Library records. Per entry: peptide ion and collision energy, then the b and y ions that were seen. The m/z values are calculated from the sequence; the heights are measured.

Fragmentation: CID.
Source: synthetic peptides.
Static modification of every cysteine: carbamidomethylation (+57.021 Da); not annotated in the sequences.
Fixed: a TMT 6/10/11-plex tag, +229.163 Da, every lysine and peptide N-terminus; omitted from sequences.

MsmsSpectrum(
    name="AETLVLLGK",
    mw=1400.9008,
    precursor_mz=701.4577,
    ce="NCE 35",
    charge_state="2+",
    mz_values=np.array([301.207, 376.276, 430.250, 433.297, 486.836, 531.298, 546.381, 644.382, 659.465, 743.450, 758.534, 856.534, 871.618, 969.618, 972.665, 1026.640, 1101.708]),
    intensity_values=np.array([14, 36, 33, 94, 6, 36, 76, 76, 99, 100, 57, 89, 27, 58, 43, 15, 22]),
    ion=["b1", "y1", "b2", "y2", "y7++", "b3", "y3", "b4", "y4", "b5", "y5", "b6", "y6", "b7", "y7", "b8", "y8"]
)

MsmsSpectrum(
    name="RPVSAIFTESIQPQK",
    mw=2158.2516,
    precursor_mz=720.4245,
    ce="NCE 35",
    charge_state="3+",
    mz_values=np.array([301.197, 376.276, 500.811, 504.334, 529.806, 551.335, 601.387, 615.856, 659.372, 669.424, 710.406, 729.446, 745.924, 779.943, 828.470, 842.530, 853.546, 892.499, 929.562, 1000.614, 1230.704, 1317.736, 1430.820, 1558.879]),
    intensity_values=np.array([6, 7, 2, 4, 1, 2, 58, 8, 24, 2, 1, 6, 1, 100, 2, 2, 2, 3, 2, 2, 1, 1, 2, 2]),
    ion=["y3++", "y1", "b7++", "y2", "y7++", "b8++", "y3", "b9++", "b10++", "b4", "y10++", "y4", "y11++", "b12++", "b13++", "y5", "b6", "b14++", "y6", "b7", "b9", "b10", "b11", "b12"]
)

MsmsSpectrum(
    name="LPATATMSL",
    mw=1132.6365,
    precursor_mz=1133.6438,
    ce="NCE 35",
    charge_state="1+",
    mz_values=np.array([343.254, 440.307, 511.344, 522.259, 612.392, 623.307, 683.429, 784.477, 791.397, 915.517, 1002.549]),
    intensity_values=np.array([12, 3, 9, 2, 18, 3, 37, 40, 79, 76, 100]),
    ion=["b1", "b2", "b3", "y5", "b4", "y6", "b5", "b6", "y8", "b7", "b8"]
)

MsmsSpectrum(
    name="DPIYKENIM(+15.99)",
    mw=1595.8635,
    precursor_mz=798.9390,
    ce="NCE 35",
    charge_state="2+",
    mz_values=np.array([345.197, 442.250, 521.776, 538.331, 555.334, 602.853, 626.844, 659.874, 716.416, 718.397, 879.481, 1042.544, 1075.655, 1204.698, 1252.681, 1318.741]),
    intensity_values=np.array([66, 2, 2, 13, 9, 31, 5, 42, 100, 13, 8, 8, 3, 3, 53, 1]),
    ion=["b1", "b2", "y6++", "b5++", "b3", "b6++", "y8++", "b7++", "b8++", "b4", "y5", "y6", "b5", "b6", "y8", "b7"]
)

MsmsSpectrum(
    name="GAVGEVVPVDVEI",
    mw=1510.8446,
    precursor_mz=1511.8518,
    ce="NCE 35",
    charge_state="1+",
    mz_values=np.array([457.297, 514.319, 643.361, 671.361, 742.430, 841.498, 938.551, 1037.619, 1152.646, 1154.630, 1251.715, 1380.757]),
    intensity_values=np.array([6, 2, 9, 7, 76, 100, 4, 15, 69, 2, 21, 29]),
    ion=["b3", "b4", "b5", "y6", "b6", "b7", "b8", "b9", "b10", "y11", "b11", "b12"]
)

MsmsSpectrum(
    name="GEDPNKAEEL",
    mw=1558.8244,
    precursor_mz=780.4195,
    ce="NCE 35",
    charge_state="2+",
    mz_values=np.array([287.192, 416.234, 531.261, 550.311, 585.830, 650.351, 714.872, 742.357, 818.482, 1029.578, 1144.605]),
    intensity_values=np.array([1, 7, 100, 5, 7, 22, 31, 2, 2, 92, 4]),
    ion=["b1", "b2", "b3", "b6++", "b7++", "b8++", "b9++", "b5", "y5", "y7", "y8"]
)

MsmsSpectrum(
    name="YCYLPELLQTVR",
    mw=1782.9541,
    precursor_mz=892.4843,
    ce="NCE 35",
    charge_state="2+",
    mz_values=np.array([365.235, 375.235, 393.234, 503.294, 553.264, 616.378, 696.371, 716.328, 729.462, 829.412, 858.504, 926.464, 955.557, 1055.507, 1068.641, 1168.591, 1231.704, 1281.675, 1391.735, 1409.734, 1510.781, 1609.850]),
    intensity_values=np.array([10, 3, 19, 4, 26, 7, 1, 53, 39, 94, 6, 1, 100, 34, 29, 17, 20, 13, 29, 6, 2, 3]),
    ion=["y6++", "y3", "b1", "y4", "b2", "y5", "y11++", "b3", "y6", "b4", "y7", "b5", "y8", "b6", "y9", "b7", "y10", "b8", "y11", "b9", "b10", "b11"]
)